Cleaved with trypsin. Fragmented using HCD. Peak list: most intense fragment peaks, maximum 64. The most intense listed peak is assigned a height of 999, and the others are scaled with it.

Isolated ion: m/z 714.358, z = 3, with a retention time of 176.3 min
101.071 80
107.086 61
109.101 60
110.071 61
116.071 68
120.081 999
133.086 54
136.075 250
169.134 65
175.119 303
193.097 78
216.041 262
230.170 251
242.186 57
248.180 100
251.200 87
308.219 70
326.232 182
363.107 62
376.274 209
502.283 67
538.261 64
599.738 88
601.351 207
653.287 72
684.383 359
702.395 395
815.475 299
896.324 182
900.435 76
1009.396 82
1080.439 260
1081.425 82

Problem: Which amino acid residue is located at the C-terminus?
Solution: That is arginine (R).

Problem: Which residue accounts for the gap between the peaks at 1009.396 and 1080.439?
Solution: A residue mass of 71.037, that of alanine (A), matches the observed gap of 71.043.

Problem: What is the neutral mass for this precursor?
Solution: Mass (neutral) 2140.052 Da, computed as (m/z − 1.00728) × 3.

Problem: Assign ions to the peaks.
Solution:
- 120.081: immonium F
- 136.075: immonium Y
- 175.119: y_1
- 216.041: immonium Y(ph)
- 230.170: whole tag
- 502.283: b_4
- 538.261: y_4
- 601.351: b_5
- 653.287: y_5
- 684.383: b_6-H2O
- 702.395: b_6
- 815.475: b_7
- 896.324: y_6
- 1009.396: y_7
- 1080.439: y_8

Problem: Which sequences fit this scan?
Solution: [TMT6plex]-GGTGVTLFVALY[Phospho]DYEAR (confidence 98%)